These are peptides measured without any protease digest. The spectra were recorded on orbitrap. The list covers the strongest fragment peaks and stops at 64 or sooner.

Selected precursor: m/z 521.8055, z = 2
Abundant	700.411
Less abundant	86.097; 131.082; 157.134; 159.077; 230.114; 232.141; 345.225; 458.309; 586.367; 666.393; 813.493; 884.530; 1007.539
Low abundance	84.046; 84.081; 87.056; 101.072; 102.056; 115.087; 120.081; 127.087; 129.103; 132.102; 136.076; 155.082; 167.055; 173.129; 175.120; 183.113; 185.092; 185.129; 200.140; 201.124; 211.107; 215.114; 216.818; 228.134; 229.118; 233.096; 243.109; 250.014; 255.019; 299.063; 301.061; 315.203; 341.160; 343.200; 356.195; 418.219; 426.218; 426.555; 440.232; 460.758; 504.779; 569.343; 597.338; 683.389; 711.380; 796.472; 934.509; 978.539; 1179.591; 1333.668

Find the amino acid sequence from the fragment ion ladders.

The precursor appears at m/z 521.8055 with charge 2+; its neutral mass is 1041.596 Da.

Take water plus a proton (19.018) as the start and read the y series from the C-terminus:
y1 175.120: +156.102 = R
y2 232.141: +57.021 = G
y3 345.225: +113.084 = L/I
y4 458.309: +113.084 = L/I
y5 586.367: +128.058 = Q
y6 700.411: +114.044 = N
y7 813.493: +113.082 = L/I
y8 884.530: +71.037 = A
Subtracting the last y ion from MH+: 158.07 = a gap, perhaps A + S, or G + T

Beginning at a proton (1.007), read the b ions from the N-terminus:
b2 159.077: +158.070 = a gap, perhaps A + S, or G + T
b3 230.114: +71.037 = A
b4 343.200: +113.086 = L/I

So far the sequence reads <gap 158.070>ALNQLLGR, with masses in place of the unread parts. I and L are not distinguished.

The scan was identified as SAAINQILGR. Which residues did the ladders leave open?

158.070 Da is SA, whose residues add up to 158.069.
Its calculated mass is 1041.593 Da, and the precursor gives 1041.596.

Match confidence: 99%
Fragment assignments: 175.120: y1, 232.141: y2, 345.225: y3, 458.309: y4, 586.367: y5, 700.411: y6, 813.493: y7, 884.530: y8, 159.077: b2, 230.114: b3, 343.200: b4, 215.114: y2-NH3, 569.343: y5-NH3, 683.389: y6-NH3, 796.472: y7-NH3, 131.082: a2, 315.203: a4, 157.134: internal AI-CO, 185.129: internal AI, 200.140: internal IN-CO, 228.134: internal IN, 243.109: internal NQ, 356.195: internal INQ, 84.046: Q-NH3 immonium, 86.097: L/I immonium, 87.056: N immonium, 101.072: Q immonium